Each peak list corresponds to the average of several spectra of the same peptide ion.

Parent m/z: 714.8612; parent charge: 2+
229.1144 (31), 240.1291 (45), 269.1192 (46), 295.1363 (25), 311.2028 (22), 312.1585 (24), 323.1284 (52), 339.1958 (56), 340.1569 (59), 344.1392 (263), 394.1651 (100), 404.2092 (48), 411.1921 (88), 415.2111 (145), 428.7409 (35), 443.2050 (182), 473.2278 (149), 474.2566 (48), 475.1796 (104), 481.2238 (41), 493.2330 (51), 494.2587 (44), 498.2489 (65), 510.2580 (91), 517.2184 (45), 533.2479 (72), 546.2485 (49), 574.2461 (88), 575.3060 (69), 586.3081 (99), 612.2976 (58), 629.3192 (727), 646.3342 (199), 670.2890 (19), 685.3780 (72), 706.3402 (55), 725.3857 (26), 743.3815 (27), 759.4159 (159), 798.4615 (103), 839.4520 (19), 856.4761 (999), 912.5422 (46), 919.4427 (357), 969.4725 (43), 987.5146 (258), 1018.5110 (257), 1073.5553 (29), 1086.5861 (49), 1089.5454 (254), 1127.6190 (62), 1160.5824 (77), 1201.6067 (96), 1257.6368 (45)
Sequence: GNPAAVC(cam)LLEDAAK
Estimated confidence: 0.99
Alternative assignments: none found
Elemental formula: C60H101N17O21S
Cleavages seen: 9 of 13
Matched peaks:
229.1144 31 ?
240.1291 45 internal-PAA
269.1192 46 b3
295.1363 25 ?
311.2028 22 ?
312.1585 24 a4
323.1284 52 b4-NH3
339.1958 56 internal-PAAV
340.1569 59 b4
344.1392 263 ?
394.1651 100 b5-NH3
404.2092 48 y4
411.1921 88 b5
415.2111 145 ?
428.7409 35 ?
443.2050 182 ?
473.2278 149 ?
474.2566 48 ?
475.1796 104 ?
481.2238 41 ?
493.2330 51 b6-NH3
494.2587 44 ?
498.2489 65 ?
510.2580 91 b6
517.2184 45 ?
533.2479 72 y5
546.2485 49 ?
574.2461 88 ?
575.3060 69 ?
586.3081 99 ?
612.2976 58 ?
629.3192 727 y12++
646.3342 199 y6
670.2890 19 b7
685.3780 72 ?
706.3402 55 p-NH3++
725.3857 26 ?
743.3815 27 ?
759.4159 159 y7
798.4615 103 ?
839.4520 19 ?
856.4761 999 ?
912.5422 46 ?
919.4427 357 y8
969.4725 43 ?
987.5146 258 ?
1018.5110 257 y9
1073.5553 29 ?
1086.5861 49 ?
1089.5454 254 y10
1127.6190 62 ?
1160.5824 77 y11
1201.6067 96 ?
1257.6368 45 y12

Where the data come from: Species of origin: Zea mays. The spectra were recorded with CID fragmentation.